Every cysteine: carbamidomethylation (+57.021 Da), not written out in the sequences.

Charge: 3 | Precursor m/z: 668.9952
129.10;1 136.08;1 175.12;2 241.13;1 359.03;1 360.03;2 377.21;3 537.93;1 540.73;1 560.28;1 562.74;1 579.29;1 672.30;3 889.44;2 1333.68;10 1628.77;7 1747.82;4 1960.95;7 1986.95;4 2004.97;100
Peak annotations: y1 at 175.12; y3 at 377.21; y9++ at 560.28; y11 at 1333.68; y15 at 1747.82; b6 at 672.30; b10++ at 579.29; b14 at 1628.77; b2-NH3 at 241.13; prec at 2004.97
Top candidate: TRGQNDTLRDVEQDTTR
Match probability: 0.90
Calculated monoisotopic mass: 2003.9621 Da
Precursor error: +0.9 ppm
Matched intensity: 86%
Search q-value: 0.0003
Species: Trypanosoma brucei
Neutral mass: 2003.964 Da
Residues whose order the peaks leave open: T1-R2, G3-D6, T7-L8, R9-D10, V11-D14

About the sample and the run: This sample is of Trypanosoma brucei origin. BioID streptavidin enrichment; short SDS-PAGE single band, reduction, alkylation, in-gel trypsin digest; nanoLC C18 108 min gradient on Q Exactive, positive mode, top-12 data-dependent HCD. Digestion: trypsin. MS/MS acquired on Q Exactive. Multiply charged fragments may be listed at their singly charged m/z, since the data were charge-deconvoluted.